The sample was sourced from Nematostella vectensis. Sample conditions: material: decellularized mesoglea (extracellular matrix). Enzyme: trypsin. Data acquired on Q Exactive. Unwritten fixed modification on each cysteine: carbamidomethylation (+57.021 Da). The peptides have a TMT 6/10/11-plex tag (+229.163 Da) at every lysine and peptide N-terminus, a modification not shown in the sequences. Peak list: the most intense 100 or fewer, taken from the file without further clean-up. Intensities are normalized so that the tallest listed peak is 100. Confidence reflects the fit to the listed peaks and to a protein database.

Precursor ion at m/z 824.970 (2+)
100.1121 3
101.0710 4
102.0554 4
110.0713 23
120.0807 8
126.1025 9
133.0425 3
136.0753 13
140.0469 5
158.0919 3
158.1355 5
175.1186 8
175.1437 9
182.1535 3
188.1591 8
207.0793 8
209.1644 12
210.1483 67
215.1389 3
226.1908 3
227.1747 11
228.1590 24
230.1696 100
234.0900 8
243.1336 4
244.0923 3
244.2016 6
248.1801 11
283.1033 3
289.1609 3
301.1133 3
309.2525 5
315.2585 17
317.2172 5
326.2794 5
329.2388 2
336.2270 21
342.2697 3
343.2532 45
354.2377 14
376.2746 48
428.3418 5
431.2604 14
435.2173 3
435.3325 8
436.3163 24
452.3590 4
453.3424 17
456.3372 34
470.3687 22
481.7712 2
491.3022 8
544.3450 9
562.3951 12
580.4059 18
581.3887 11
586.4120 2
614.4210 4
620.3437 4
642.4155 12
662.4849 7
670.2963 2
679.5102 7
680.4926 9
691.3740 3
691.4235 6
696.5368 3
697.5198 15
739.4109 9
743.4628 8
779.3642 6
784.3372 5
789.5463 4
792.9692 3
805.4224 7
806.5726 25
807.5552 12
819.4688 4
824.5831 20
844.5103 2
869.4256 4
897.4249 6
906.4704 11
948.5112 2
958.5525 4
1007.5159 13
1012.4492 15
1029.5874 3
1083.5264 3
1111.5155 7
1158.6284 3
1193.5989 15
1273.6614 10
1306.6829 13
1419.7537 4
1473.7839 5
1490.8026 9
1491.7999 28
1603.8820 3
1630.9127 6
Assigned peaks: 102.0554 [immonium E], 230.1696 [intact tag], 315.2585 [a1+], 343.2532 [b1+], 376.2746 [y1+], 428.3418 [a2+], 456.3372 [b2+], 491.3022 [y2+], 614.4210 [a3+], 620.3437 [y3+], 642.4155 [b3+], 691.3740 [y4+], 743.4628 [b4+], 805.4224 [y5+], 844.5103 [b5+], 906.4704 [y6+], 958.5525 [b6+], 1007.5159 [y7+], 1029.5874 [b7+], 1158.6284 [b8+], 1193.5989 [y8+], 1273.6614 [b9+], 1306.6829 [y9+]
Assignment: LLWTTNAEDK (99%)
Mods: only the fixed ones
Monoisotopic mass: 1647.9238 Da
Intensity explained: 35%
Cleavages seen: 9 of 9
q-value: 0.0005
Organism: Nematostella vectensis
Neutral mass: 1647.925 Da